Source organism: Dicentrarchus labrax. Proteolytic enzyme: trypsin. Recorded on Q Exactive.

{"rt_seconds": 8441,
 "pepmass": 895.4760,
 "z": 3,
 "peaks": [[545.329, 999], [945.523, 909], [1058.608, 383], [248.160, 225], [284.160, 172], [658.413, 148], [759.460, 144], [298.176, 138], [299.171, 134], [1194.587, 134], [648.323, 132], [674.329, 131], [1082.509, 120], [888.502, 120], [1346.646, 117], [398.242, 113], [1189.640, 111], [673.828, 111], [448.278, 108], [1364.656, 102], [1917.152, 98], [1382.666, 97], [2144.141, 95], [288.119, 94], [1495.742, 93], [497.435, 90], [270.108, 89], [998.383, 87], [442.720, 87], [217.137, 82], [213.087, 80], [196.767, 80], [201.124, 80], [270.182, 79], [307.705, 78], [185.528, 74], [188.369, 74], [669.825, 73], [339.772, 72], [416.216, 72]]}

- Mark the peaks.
  y2 248.160 | y4 448.278 | y5 545.329 | y6 658.413 | y7 759.460 | y8 888.502 | y9 945.523 | y10 1058.608 | y11 1189.640 | b3 299.171 | b4 398.242 | b11 1194.587 | b12 2+ 648.323 | b13 1382.666 | b14 1495.742 | b13-H2O 1364.656 | int. SI 201.124 | int. GET-H2O 270.108 | int. GET 288.119 | int. LPS 298.176

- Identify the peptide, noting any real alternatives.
  1. GLQVVEHAC(cam)SITSLMLGETLPSITK (99%)

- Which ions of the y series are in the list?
  y2, y4, y5, y6, y7, y8, y9, y10 and y11.

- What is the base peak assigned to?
  The peak at m/z 545.329 is assigned to y5, which represents the last 5 residues (PSITK), charge 1+.

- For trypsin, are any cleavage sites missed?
  Zero missed sites.